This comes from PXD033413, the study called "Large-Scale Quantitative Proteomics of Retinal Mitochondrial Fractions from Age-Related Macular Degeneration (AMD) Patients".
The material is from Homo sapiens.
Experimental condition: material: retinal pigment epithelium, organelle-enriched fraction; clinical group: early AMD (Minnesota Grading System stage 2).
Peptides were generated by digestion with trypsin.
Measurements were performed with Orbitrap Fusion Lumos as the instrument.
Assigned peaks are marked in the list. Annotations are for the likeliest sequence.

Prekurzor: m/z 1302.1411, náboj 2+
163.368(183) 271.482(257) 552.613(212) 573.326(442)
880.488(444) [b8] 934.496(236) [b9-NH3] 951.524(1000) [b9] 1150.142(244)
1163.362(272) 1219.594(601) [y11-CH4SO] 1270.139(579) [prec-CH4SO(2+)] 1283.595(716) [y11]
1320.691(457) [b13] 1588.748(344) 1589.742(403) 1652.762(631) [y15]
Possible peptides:
- KPADLQNLAPGTNPPFM[Oxidation]TFDGEVK [low]